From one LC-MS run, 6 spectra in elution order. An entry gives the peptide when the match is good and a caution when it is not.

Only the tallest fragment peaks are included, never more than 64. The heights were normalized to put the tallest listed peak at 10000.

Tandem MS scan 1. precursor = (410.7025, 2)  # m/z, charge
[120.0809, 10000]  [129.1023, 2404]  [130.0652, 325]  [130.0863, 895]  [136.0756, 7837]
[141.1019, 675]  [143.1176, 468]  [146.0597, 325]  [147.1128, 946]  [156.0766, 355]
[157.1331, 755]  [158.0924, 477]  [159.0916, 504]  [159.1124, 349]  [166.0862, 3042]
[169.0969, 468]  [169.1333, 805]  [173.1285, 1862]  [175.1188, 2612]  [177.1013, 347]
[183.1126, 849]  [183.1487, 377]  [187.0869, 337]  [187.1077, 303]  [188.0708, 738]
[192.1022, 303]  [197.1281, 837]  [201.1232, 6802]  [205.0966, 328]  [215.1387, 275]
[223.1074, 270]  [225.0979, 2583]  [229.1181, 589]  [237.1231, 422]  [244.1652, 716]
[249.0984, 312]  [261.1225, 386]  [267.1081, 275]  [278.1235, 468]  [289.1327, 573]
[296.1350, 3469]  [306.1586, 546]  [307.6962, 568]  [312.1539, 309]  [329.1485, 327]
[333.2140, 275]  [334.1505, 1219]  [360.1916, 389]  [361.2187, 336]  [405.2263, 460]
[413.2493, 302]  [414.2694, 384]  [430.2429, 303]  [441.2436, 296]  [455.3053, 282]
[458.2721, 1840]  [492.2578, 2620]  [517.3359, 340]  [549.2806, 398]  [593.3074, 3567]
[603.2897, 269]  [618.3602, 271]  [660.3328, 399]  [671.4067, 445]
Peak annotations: 166.0862 -> y1 +F, 329.1485 -> y2 +Y, 225.0979 -> b2 +SH, 296.1350 -> b3 +A, 492.2578 -> b5 +PV, 278.1235 -> b3-H2O, 141.1019 -> internal AP-CO, 169.0969 -> internal AP, 169.1333 -> internal PV-CO, 197.1281 -> internal PV, 360.1916 -> internal PVY, 405.2263 -> internal HAPV, 120.0809 -> imm F, 136.0756 -> imm Y
Proposed sequence: SHAPVYF
Estimated probability: 0.80
Alternatives: something unlisted, 0.20

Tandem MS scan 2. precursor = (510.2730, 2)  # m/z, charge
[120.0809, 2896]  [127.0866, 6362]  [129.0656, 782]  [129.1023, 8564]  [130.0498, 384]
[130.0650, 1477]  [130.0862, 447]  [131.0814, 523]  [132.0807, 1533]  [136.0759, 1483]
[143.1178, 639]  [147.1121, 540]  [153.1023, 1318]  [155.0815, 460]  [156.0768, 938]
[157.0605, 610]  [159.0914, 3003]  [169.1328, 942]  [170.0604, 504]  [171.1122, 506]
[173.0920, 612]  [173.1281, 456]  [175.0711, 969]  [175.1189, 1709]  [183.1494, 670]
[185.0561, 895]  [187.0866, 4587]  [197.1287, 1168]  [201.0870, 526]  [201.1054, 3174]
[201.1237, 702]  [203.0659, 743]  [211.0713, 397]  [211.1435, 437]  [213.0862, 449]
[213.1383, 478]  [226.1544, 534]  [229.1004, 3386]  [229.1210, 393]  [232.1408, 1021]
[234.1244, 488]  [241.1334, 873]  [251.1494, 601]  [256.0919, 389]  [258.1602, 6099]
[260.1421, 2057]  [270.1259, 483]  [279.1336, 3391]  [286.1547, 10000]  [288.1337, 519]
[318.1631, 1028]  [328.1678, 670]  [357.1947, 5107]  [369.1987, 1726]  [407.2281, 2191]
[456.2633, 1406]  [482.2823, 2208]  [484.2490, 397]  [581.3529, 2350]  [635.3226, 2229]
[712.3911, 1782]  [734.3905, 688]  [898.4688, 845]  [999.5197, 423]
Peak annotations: 279.1336 -> y2 +PY, 407.2281 -> y3 +K, 635.3226 -> y5 +PM, 318.1631 -> y5^2, 734.3905 -> y6 +V, 286.1547 -> b2 +VW, 258.1602 -> a2, 328.1678 -> internal VPM, 357.1947 -> internal PMK, 456.2633 -> internal VPMK, 136.0759 -> imm Y, 159.0914 -> imm W
Proposed sequence: VWVPMKPY
Estimated probability: 0.95
Alternatives: nothing close
Error: +0.4 ppm
Species: Mus musculus
Peptide ends: one end was not made by the enzyme

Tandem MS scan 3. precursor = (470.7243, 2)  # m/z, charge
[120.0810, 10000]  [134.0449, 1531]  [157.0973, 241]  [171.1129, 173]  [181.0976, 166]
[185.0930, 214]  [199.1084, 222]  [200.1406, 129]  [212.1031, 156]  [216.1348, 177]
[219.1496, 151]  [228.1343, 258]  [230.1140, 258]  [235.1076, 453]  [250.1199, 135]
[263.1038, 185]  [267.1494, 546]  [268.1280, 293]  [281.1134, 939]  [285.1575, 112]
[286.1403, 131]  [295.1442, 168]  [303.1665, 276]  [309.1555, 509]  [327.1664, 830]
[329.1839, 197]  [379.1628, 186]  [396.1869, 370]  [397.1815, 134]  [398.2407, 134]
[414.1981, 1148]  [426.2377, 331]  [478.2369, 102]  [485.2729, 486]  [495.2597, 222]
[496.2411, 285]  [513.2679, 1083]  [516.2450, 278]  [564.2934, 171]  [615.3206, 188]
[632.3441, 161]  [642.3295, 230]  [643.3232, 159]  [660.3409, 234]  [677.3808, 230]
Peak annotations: 134.0449 -> y1 +D, 281.1134 -> y2 +F, 171.1129 -> b2 +GI, 228.1343 -> b3 +G, 285.1575 -> b4 +G, 398.2407 -> b5 +I, 660.3409 -> b7 +FD, 263.1038 -> y2-H2O, 642.3295 -> b7-H2O, 200.1406 -> a3, 632.3441 -> a7, 120.0810 -> imm F
Proposed sequence: GIGGIFDFD
Estimated probability: 0.40
Alternatives: GIGGIFFDD, 0.10; something unlisted, 0.50

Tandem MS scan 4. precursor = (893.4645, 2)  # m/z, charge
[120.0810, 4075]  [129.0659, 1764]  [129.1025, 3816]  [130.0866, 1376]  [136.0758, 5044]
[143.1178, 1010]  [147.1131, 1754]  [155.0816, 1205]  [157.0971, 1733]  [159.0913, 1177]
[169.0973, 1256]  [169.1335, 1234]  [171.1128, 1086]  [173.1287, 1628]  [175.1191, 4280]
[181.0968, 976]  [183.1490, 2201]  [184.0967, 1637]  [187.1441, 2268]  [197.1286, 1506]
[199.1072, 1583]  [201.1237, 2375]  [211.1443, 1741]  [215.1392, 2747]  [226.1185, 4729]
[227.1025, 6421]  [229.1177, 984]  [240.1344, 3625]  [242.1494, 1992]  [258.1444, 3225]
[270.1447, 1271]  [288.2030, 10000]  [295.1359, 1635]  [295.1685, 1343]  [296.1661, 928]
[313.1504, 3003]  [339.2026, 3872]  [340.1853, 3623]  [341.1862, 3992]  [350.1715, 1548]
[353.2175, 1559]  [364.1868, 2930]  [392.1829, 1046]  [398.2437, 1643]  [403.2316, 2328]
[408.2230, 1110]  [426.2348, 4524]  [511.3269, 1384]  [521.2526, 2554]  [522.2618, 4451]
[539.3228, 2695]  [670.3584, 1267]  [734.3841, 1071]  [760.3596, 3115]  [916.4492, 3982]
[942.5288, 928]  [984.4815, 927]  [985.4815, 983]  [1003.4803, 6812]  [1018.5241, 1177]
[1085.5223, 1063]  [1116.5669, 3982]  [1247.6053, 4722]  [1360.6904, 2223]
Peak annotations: 175.1191 -> y1 +R, 288.2030 -> y2 +L, 403.2316 -> y3 +D, 760.3596 -> y7, 916.4492 -> y9 +GV, 1003.4803 -> y10 +S, 1116.5669 -> y11 +L, 1247.6053 -> y12 +M, 1360.6904 -> y13 +L, 313.1504 -> b3 +SPQ, 426.2348 -> b4 +L, 539.3228 -> b5 +L, 670.3584 -> b6 +M, 408.2230 -> b4-H2O, 157.0971 -> a2, 511.3269 -> a5, 240.1344 -> internal LSG-H2O, 258.1444 -> internal LSG, 339.2026 -> internal PQL
Proposed sequence: SPQLLMLSGVGNADDLR
Estimated probability: 0.99
Alternatives: nothing close
Error: +3.0 ppm
Species: Mus musculus
Peptide ends: one end was not made by the enzyme

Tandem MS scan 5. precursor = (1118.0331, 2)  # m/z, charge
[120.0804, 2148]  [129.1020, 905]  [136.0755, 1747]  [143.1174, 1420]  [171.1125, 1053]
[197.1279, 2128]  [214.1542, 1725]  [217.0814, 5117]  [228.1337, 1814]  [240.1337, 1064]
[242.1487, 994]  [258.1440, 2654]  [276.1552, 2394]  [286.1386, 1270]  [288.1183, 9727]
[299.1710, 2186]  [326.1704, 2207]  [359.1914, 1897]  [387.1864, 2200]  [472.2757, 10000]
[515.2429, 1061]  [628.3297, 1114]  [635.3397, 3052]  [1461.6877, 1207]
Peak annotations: 276.1552 -> y2 +EK, 472.2757 -> y4 +PV, 635.3397 -> y5 +Y, 217.0814 -> b2 +TD, 288.1183 -> b3 +A, 387.1864 -> b4 +V, 515.2429 -> b5 +Q, 628.3297 -> b6 +I, 129.1020 -> y1-H2O, 258.1440 -> y2-H2O, 359.1914 -> a4, 143.1174 -> internal AV-CO, 171.1125 -> internal AV, 197.1279 -> internal PV, 214.1542 -> internal QI-CO, 228.1337 -> internal VQ, 242.1487 -> internal QI, 286.1386 -> internal DAV, 299.1710 -> internal AVQ, 326.1704 -> internal PVE, 120.0804 -> imm F, 136.0755 -> imm Y
Proposed sequence: TDAVQIFGGYGFNTEYPVEK
Estimated probability: 0.90
Alternatives: nothing close
Error: -0.7 ppm
Species: Mus musculus
Peptide ends: one end was not made by the enzyme

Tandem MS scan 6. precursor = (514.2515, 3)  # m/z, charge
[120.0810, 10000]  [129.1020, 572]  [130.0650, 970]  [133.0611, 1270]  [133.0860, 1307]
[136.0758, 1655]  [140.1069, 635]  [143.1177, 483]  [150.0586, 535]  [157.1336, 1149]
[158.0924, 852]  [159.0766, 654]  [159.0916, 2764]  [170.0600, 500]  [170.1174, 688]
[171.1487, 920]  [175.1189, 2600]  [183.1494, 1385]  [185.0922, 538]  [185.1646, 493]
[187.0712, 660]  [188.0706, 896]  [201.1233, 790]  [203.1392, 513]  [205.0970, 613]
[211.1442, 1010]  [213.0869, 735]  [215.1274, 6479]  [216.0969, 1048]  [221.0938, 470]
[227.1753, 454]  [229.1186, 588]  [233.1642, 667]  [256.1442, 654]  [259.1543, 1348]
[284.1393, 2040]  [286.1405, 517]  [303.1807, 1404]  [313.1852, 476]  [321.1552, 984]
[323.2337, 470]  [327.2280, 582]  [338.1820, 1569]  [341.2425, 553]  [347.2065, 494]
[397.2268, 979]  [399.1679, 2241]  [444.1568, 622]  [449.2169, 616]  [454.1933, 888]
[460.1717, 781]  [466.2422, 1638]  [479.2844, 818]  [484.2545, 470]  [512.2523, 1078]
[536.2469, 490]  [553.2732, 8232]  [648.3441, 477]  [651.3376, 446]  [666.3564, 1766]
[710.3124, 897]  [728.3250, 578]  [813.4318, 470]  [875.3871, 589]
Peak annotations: 175.1189 -> y1 +R, 338.1820 -> y2 +Y, 466.2422 -> y3 +Q, 553.2732 -> y4 +S, 666.3564 -> y5 +L, 813.4318 -> y6 +F, 213.0869 -> b2 +DP, 399.1679 -> b3 +W, 512.2523 -> b4 +L, 728.3250 -> b6 +SE, 875.3871 -> b7 +F, 158.0924 -> y1-NH3, 321.1552 -> y2-NH3, 449.2169 -> y3-NH3, 536.2469 -> y4-NH3, 648.3441 -> y5-H2O, 710.3124 -> b6-H2O, 185.0922 -> a2, 484.2545 -> a4, 201.1233 -> internal LS, 216.0969 -> internal SQ, 256.1442 -> internal PW-CO, 284.1393 -> internal PW, 120.0810 -> imm F, 136.0758 -> imm Y, 159.0916 -> imm W
Proposed sequence: DPWLSEFLSQYR
Estimated probability: 0.99
Alternatives: nothing close
Error: -2.0 ppm
Species: Mus musculus
Peptide ends: one end was not made by the enzyme

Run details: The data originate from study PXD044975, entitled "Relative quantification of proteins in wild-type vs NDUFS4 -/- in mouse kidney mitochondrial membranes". organism=Mus musculus. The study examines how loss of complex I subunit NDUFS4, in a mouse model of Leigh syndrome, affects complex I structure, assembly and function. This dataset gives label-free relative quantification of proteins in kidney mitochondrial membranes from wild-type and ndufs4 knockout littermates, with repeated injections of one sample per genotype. Sample conditions: material: kidney mitochondrial membranes; genotype: wild type; health: healthy; time: age 4-5 weeks. Proteins were proteolysed with trypsin. Peptides were fragmented with HCD and the spectra were recorded on Q Exactive HF.